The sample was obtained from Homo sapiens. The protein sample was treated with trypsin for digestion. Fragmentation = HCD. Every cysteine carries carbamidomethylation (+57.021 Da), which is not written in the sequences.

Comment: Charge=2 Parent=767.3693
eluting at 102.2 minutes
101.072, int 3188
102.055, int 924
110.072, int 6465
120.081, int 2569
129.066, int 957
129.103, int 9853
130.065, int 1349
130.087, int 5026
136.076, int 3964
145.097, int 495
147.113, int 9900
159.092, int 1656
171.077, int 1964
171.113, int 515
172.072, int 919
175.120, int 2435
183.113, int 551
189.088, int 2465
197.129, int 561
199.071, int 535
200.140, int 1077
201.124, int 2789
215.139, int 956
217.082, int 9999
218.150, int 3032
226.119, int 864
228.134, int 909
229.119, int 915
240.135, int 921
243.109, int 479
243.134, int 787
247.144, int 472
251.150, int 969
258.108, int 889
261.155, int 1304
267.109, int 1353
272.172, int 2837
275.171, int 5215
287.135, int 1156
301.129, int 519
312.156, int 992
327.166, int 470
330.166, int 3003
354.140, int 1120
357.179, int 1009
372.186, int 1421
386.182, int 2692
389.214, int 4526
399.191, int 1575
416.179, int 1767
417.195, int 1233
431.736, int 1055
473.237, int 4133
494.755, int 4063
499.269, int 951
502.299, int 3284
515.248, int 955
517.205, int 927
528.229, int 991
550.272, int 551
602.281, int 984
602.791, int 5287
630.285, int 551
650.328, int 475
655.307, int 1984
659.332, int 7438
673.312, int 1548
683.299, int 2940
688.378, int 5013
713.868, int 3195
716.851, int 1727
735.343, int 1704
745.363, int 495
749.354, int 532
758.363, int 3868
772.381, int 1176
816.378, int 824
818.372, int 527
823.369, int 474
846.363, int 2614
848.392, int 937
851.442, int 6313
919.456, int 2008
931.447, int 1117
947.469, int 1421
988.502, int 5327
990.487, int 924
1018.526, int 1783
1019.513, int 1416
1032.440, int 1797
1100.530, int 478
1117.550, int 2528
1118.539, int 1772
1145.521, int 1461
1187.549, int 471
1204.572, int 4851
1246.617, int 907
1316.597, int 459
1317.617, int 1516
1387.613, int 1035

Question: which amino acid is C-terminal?
Lysine (K).

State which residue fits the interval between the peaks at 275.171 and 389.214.
Peak-to-peak difference 114.043; matches asparagine (N), residue mass 114.043.

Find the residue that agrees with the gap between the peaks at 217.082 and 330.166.
Gap of 113.084 observed, consistent with residue mass 113.084 for leucine or isoleucine (L/I).

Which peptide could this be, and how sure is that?
TDISEHYWLNGAK - 0.99

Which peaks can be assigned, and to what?
* 217.082 = b(2)
* 147.113 = y(1)
* 129.103 = y(1)-H2O
* 659.332 = y(11)++
* 110.072 = imm(H)
* 851.442 = y(7)
* 988.502 = y(8)
* 602.791 = y(10)++
* 275.171 = y(3)
* 130.087 = y(1)-NH3
* 688.378 = y(6)
* 1204.572 = y(10)
* 389.214 = y(4)
* 494.755 = y(8)++
* 136.076 = imm(Y)
* 758.363 = p-H2O++
* 502.299 = y(5)
* 101.072 = GA-CO internal
* 218.150 = y(2)
* 330.166 = b(3)
* 683.299 = b(6)
* 201.124 = y(2)-NH3
* 846.363 = b(7)
* 1117.550 = y(9)
* 189.088 = a(2)
* 655.307 = a(6)
* 1032.440 = b(8)
* 716.851 = y(12)++
* 159.092 = imm(W)
* 399.191 = b(4)-H2O
* 1145.521 = b(9)
* 372.186 = y(4)-NH3
* 267.109 = EH internal
* 417.195 = b(4)
* 354.140 = SEH internal
* 200.140 = y(2)-H2O
* 1387.613 = b(12)
* 312.156 = b(3)-H2O
* 528.229 = b(5)-H2O
* 129.066 = GA internal
* 517.205 = SEHY internal
* 102.055 = imm(E)
* 172.072 = NG internal
* 229.119 = DI internal
* 228.134 = LN internal
* 550.272 = y(9)-H2O++
* 630.285 = b(10)++
* 199.071 = b(2)-H2O
* 818.372 = a(7)
* 301.129 = HY internal
* 243.109 = NGA internal
* 1100.530 = y(9)-NH3
* 650.328 = y(11)-H2O++
* 1187.549 = y(10)-NH3
* 1316.597 = b(11)

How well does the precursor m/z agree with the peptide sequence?
Using the theoretical m/z of 767.3703, one obtains an error of -1.2 ppm.

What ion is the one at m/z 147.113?
The peak at m/z 147.113 is assigned to y(1), which represents the last residue (K), charge 1+.

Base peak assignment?
The peak at m/z 217.082 is assigned to b(2), which represents the first 2 residues (TD), charge 1+.

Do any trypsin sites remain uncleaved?
Zero.